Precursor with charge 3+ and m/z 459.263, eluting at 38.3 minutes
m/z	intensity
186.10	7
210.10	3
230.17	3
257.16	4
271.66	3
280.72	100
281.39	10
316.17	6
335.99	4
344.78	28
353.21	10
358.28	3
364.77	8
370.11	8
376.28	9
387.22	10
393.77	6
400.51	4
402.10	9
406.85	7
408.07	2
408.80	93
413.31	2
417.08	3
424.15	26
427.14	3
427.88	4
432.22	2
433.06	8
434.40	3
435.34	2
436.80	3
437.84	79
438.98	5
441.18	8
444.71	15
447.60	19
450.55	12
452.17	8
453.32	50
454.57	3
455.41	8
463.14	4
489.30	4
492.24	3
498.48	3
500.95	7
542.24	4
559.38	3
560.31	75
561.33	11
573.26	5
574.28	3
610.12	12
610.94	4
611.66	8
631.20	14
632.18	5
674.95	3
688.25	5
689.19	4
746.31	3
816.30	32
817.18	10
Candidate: (tmt)-AVC(cam)AGQPSK(tmt) (0.99)
Modifications: a TMT 6/10/11-plex tag on the N-terminus, carbamidomethylation on C3 and a TMT 6/10/11-plex tag on K9 | Elemental formula: C53[13C]8H104N14[15N]2O17S | Cleavages seen: 4 of 8 | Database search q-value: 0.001 | Order not shown by the fragments: A1-A4, G5-Q6
Peak annotations: y3++ or b3++ (280.72) | y4++ or b5++ (344.78) | y1+ (376.28) | y6++ or b6++ (408.80) | parent-H2O+++ (453.32) | y2+ (463.14) | y3+ (560.31) | y3+ 13C (561.33) | b4+ (631.20) | b4+ 13C (632.18) | b6+ or y6+ (816.30)

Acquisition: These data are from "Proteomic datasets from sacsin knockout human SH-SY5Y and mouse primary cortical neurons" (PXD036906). Origin (species): Mus musculus. Peptides were generated by digestion with trypsin. Peptide fragmentation: CID. Low-resolution MS/MS; allow 0.5 m/z on fragment masses.